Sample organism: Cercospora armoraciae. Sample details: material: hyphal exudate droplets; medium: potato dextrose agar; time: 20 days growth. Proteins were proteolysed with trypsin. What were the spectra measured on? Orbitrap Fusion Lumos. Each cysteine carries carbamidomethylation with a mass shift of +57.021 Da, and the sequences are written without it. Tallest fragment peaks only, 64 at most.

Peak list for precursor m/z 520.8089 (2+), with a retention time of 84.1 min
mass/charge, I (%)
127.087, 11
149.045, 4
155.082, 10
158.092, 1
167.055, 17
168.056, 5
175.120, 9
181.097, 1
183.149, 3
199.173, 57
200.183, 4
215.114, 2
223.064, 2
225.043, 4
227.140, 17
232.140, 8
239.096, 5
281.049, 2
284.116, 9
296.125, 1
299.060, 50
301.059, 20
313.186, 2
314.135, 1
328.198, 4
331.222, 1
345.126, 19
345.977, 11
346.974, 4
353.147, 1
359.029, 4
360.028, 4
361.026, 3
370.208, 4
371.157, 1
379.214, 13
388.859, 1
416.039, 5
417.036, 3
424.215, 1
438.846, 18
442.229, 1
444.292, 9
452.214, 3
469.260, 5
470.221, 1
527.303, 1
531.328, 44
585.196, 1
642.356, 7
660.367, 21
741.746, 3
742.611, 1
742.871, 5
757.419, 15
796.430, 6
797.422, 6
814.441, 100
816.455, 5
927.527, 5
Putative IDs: {"LIGPESVLGR": "very high"}
Mods: none; Chemical formula: C46H81N13O14; Calculated mass: 1039.6026 Da; Error: +0.6 ppm; Matched intensity: 48%; Order not shown by the fragments: V7-L8
Fragment assignments: y_1 175.120; y_2 232.140; y_4 444.292; y_5 531.328; y_6 660.367; y_7 757.419; y_7++ 379.214; y_8 814.441; y_9 927.527; y_1-NH3 158.092; y_2-NH3 215.114; y_3-NH3 328.198; y_6-H2O 642.356; y_7-H2O++ 370.208; y_8-H2O 796.430; y_8-NH3 797.422; int(GP-CO) 127.087; int(GP) 155.082; int(PES-H2O) 296.125; int(PES) 314.135; int(GPES) 371.157